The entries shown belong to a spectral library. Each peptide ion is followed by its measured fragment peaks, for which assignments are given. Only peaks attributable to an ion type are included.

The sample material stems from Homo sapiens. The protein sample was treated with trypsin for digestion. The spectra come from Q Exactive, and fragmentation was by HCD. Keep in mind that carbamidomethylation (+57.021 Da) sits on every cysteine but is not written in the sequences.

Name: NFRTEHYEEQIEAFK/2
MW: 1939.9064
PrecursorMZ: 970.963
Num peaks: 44
147.113 27 y1
201.086 5 internal-EA
276.169 6 y2-H2O
294.181 34 y2
314.170 6 internal-IEA
365.218 40 y3
418.218 6 b3
476.251 11 y4-H2O
494.261 33 y4
539.239 14 b8++
603.761 24 b9++
607.347 13 y5
648.308 19 b5
658.784 7 b10-H2O++
659.274 10 b10-NH3++
667.791 100 b10++
724.334 34 b11++
735.409 8 y6
780.343 11 b12-NH3++
785.371 31 b6
788.855 65 b12++
815.366 6 b13-H2O++
815.858 10 b13-NH3++
824.373 59 b13++
864.445 9 y7
897.905 9 b14++
898.407 13 b14++ M+1
920.430 8 a7
948.431 16 b7
961.952 10 parent-H2O++
962.451 37 parent-NH3++
993.488 8 y8
1077.477 21 b8
1156.546 7 y9
1178.518 7 a9
1206.516 26 b9
1306.582 6 a10
1334.578 23 b10
1419.671 16 a11
1447.660 18 b11
1548.712 8 a12
1576.700 37 b12
1619.733 7 a13
1647.735 18 b13
Chance of being right: 99%

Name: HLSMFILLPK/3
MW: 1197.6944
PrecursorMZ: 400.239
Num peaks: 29
84.081 13 imm. K-NH3
86.097 100 imm. L/I
101.107 2 imm. K
104.053 6 imm. M
110.071 21 imm. H
120.081 77 imm. F
129.102 17 y1-H2O
130.086 2 y1-NH3
147.112 16 y1
183.149 2 internal-LP-CO
199.181 9 internal-IL-CO
211.144 3 internal-LP
223.155 8 a2
226.154 14 y2-H2O
227.175 7 internal-IL
244.164 96 y2
251.149 30 b2
320.170 7 b3-H2O
338.182 14 b3
357.247 13 y3
374.242 2 internal-FIL
451.210 14 b4-H2O
469.221 22 b4
470.333 19 y4
583.411 5 y5
588.294 13 a5
616.289 28 b5
701.380 3 a6
729.369 5 b6
Chance of being right: 99%

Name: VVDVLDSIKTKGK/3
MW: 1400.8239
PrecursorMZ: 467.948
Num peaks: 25
129.103 93 y1-H2O
130.087 21 y1-NH3
147.113 32 y1
171.149 100 a2
186.124 14 y2-H2O
187.108 60 y2-NH3
199.145 27 b2
204.135 16 y2
314.171 15 b3
328.187 7 internal-DVL
332.230 12 y3
381.250 8 y7++
433.278 13 y4
438.761 11 y8++
486.299 14 y9-H2O++
495.303 34 y9++
544.837 12 y10++
561.372 17 y5
593.346 12 y11-H2O++
602.352 56 y11++
651.884 17 y12++
674.460 8 y6
761.489 23 y7
876.516 44 y8
989.601 27 y9
Chance of being right: 99%

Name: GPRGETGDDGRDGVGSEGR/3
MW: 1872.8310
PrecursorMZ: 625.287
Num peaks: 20
158.092 5 y1-NH3
175.119 12 y1
232.140 29 y2
376.670 5 b8-H2O++
495.241 100 y10++
505.235 12 y5
549.751 8 b11++
552.755 45 y11++
607.262 13 b12++
619.279 13 parent-H2O+++
619.602 27 parent-NH3+++
661.326 13 y7
689.304 7 y14++
758.341 10 y8-H2O
770.342 31 b8
776.353 9 y8
782.333 13 y16++
821.858 23 b17++
850.358 5 b18++
885.369 50 b9
Chance of being right: 99%

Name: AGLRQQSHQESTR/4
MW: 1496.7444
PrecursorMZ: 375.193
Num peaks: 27
110.071 49 imm. H
112.087 4 imm. R-NH3
129.066 11 b2
158.092 5 y1-NH3
175.119 18 y1
197.103 4 internal-SH-CO
225.097 5 internal-SH
276.166 7 y2
301.648 12 y5-H2O++
327.212 6 internal-GLR
363.198 23 y3
379.182 13 y6++
419.539 6 y10+++
422.697 5 y7++
455.271 4 internal-GLRQ
457.236 24 y11+++
474.229 6 y4-H2O
476.242 100 y12+++
478.216 3 y8-NH3++
492.241 42 y4
542.247 5 y9-NH3++
602.286 8 y5-H2O
603.275 16 y5-NH3
620.298 68 y5
628.803 3 y10++
757.355 11 y6
844.382 4 y7
Chance of being right: 99%